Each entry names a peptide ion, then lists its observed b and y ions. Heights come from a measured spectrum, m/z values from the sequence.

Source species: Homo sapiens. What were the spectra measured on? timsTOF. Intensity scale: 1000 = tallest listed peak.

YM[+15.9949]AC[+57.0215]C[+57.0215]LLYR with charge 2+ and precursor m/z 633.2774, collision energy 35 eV
ion at 311.106, 355 b2+
ion at 338.182, 316 y2+
ion at 382.143, 160 b3+
ion at 451.266, 145 y3+
ion at 542.174, 50 b4+
ion at 564.350, 90 y4+
ion at 702.204, 57 b5+
ion at 724.381, 533 y5+
ion at 815.288, 57 b6+
ion at 884.412, 445 y6+
ion at 955.449, 1000 y7+
ion at 1102.484, 68 y8+

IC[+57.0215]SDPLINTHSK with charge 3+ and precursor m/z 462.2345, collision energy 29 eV
ion at 455.261, 1000 y8++
ion at 476.181, 933 b4+
ion at 573.234, 337 b5+
ion at 586.294, 124 y5+
ion at 699.378, 409 y6+
ion at 812.462, 425 y7+

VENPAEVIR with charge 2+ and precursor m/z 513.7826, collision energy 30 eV
ion at 288.203, 773 y2+
ion at 343.161, 636 b3+
ion at 387.271, 473 y3+
ion at 511.251, 536 b5+
ion at 516.314, 446 y4+
ion at 587.351, 691 y5+
ion at 684.404, 1000 y6+
ion at 798.447, 446 y7+
ion at 927.489, 782 y8+

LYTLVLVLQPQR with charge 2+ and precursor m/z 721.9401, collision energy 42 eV
ion at 277.155, 237 b2+
ion at 378.202, 367 b3+
ion at 400.230, 390 y3+
ion at 491.286, 147 b4+
ion at 528.289, 1000 y4+
ion at 590.355, 237 b5+
ion at 641.373, 401 y5+
ion at 703.439, 37 b6+
ion at 740.441, 774 y6+
ion at 802.507, 138 b7+
ion at 853.525, 667 y7+
ion at 952.594, 571 y8+
ion at 1065.678, 311 y9+
ion at 1166.726, 85 y10+
ion at 1329.789, 34 y11+

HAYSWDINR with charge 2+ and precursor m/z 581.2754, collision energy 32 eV
ion at 209.103, 434 b2+
ion at 289.162, 133 y2+
ion at 372.167, 483 b3+
ion at 402.246, 700 y3+
ion at 459.199, 404 b4+
ion at 517.273, 394 y4+
ion at 645.278, 232 b5+
ion at 703.352, 236 y5+
ion at 760.305, 271 b6+
ion at 790.384, 591 y6+
ion at 953.448, 1000 y7+
ion at 987.432, 478 b8+
ion at 1024.485, 502 y8+

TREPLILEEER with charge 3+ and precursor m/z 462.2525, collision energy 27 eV
ion at 304.162, 306 y2+
ion at 338.169, 331 y5++
ion at 387.199, 262 b3+
ion at 433.204, 246 y3+
ion at 484.251, 343 b4+
ion at 562.247, 306 y4+
ion at 597.336, 1000 b5+
ion at 675.331, 875 y5+
ion at 710.420, 448 b6+
ion at 788.415, 165 y6+
ion at 823.504, 242 b7+

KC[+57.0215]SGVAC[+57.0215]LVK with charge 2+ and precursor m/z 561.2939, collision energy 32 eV
ion at 289.133, 541 b2+
ion at 359.265, 541 y3+
ion at 433.186, 229 b4+
ion at 519.296, 647 y4+
ion at 590.333, 361 y5+
ion at 603.292, 328 b6+
ion at 746.423, 713 y7+
ion at 763.323, 197 b7+
ion at 833.455, 1000 y8+
ion at 876.407, 713 b8+
ion at 993.486, 549 y9+

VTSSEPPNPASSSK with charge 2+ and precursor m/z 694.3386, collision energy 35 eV
ion at 321.177, 772 y3+
ion at 504.230, 475 b5+
ion at 576.299, 752 y6+
ion at 690.342, 89 y7+
ion at 787.394, 535 y8+
ion at 884.447, 891 y9+
ion at 1013.490, 1000 y10+
ion at 1187.554, 475 y12+
ion at 1288.602, 346 y13+

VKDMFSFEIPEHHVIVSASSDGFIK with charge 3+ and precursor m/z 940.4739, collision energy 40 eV
ion at 464.287, 626 y4+
ion at 474.238, 667 b4+
ion at 621.307, 111 b5+
ion at 708.339, 374 b6+
ion at 748.896, 515 y14++
ion at 753.378, 667 y7+
ion at 799.377, 424 b13++
ion at 813.418, 828 y15++
ion at 824.415, 1000 y8+
ion at 848.911, 606 b14++
ion at 861.944, 202 y16++
ion at 905.453, 828 b15++
ion at 911.447, 475 y9+
ion at 954.987, 505 b16++
ion at 983.007, 707 y18++
ion at 998.503, 586 b17++
ion at 1100.058, 677 y20++
ion at 1123.599, 232 y11+
ion at 1173.592, 707 y21++
ion at 1178.568, 727 b21++
ion at 1222.668, 232 y12+
ion at 1296.626, 657 y23++
ion at 1460.688, 495 b12+

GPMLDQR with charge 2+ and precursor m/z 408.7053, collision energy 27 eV
ion at 286.122, 301 b3+
ion at 303.178, 1000 y2+
ion at 418.204, 495 y3+
ion at 531.289, 852 y4+
ion at 662.329, 923 y5+

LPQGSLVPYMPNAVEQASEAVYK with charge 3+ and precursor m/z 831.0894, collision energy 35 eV
ion at 695.409, 626 b7+
ion at 696.356, 912 y6+
ion at 703.352, 1000 y13++
ion at 767.393, 231 y7+
ion at 768.872, 572 y14++
ion at 895.452, 846 y8+
ion at 955.525, 583 b9+
ion at 1024.495, 99 y9+
ion at 1086.565, 242 b10+

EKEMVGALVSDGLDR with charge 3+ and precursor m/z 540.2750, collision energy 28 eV
ion at 230.629, 727 y4++
ion at 460.251, 192 y4+
ion at 518.228, 192 b4+
ion at 575.278, 414 y5+
ion at 580.287, 434 b11++
ion at 617.296, 1000 b5+
ion at 662.310, 1000 y6+
ion at 665.340, 495 b13++
ion at 745.355, 727 b7+
ion at 761.379, 455 y7+
ion at 858.439, 313 b8+
ion at 957.507, 323 b9+

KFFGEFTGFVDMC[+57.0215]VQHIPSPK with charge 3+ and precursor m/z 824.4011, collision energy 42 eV
ion at 423.239, 283 b3+
ion at 428.250, 1000 y4+
ion at 531.258, 483 b9++
ion at 541.334, 483 y5+
ion at 580.792, 525 b10++
ion at 609.303, 175 b5+
ion at 638.306, 75 b11++
ion at 656.313, 783 y11++
ion at 678.393, 308 y6+
ion at 705.847, 517 y12++
ion at 756.372, 267 b6+
ion at 806.452, 450 y7+
ion at 858.416, 608 y15++
ion at 905.520, 558 y8+
ion at 914.441, 608 b8+
ion at 931.950, 483 y16++
ion at 1022.476, 408 b17++
ion at 1024.982, 458 y18++
ion at 1061.509, 575 b9+
ion at 1065.551, 383 y9+
ion at 1098.516, 500 y19++
ion at 1172.050, 875 y20++
ion at 1275.604, 300 b11+

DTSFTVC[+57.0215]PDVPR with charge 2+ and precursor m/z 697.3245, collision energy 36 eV
ion at 371.240, 203 y3+
ion at 451.182, 513 b4+
ion at 552.230, 381 b5+
ion at 583.320, 386 y5+
ion at 651.298, 325 b6+
ion at 743.350, 51 y6+
ion at 842.419, 1000 y7+
ion at 943.467, 244 y8+
ion at 1090.535, 102 y9+
ion at 1177.567, 213 y10+